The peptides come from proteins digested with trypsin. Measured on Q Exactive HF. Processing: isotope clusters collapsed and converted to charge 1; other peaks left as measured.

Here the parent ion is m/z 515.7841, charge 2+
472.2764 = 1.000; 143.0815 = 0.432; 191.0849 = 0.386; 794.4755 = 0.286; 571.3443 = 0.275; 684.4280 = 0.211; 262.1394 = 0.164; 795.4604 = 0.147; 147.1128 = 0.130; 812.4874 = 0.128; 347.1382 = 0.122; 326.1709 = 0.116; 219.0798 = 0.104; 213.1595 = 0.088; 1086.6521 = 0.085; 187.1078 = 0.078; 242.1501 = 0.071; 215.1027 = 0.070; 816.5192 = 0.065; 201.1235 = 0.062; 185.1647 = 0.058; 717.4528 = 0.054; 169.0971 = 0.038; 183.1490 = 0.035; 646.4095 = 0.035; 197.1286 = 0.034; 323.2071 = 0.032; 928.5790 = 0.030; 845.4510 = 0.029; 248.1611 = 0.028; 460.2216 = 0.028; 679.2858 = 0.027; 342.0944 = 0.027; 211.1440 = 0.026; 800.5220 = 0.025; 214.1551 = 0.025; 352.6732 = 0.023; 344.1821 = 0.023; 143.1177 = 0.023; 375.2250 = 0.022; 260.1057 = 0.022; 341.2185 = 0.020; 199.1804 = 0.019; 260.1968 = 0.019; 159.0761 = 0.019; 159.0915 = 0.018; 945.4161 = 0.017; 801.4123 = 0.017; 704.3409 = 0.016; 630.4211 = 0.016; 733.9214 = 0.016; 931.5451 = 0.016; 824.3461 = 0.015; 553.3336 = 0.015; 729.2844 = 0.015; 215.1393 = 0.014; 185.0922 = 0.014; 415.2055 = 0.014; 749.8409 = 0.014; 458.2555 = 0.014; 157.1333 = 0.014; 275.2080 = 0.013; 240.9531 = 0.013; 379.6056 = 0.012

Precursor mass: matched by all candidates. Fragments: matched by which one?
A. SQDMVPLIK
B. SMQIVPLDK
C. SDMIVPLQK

B = SMQIVPLDK.

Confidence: 99%
Peak identities:
y1: 147.1128
y2: 262.1394
y3: 375.2250
y4: 472.2764
y5: 571.3443
y6: 684.4280
y7: 812.4874
b2: 219.0798
b3: 347.1382
b4: 460.2216
y5-H2O: 553.3336
y7-H2O: 794.4755
y7-NH3: 795.4604
a2: 191.0849
PL-CO internal: 183.1490
IV-CO internal: 185.1647
VP internal: 197.1286
PL internal: 211.1440
IV internal: 213.1595
QI-CO internal: 214.1551
QI internal: 242.1501
MQ internal: 260.1057
PLD internal: 326.1709
QIV internal: 341.2185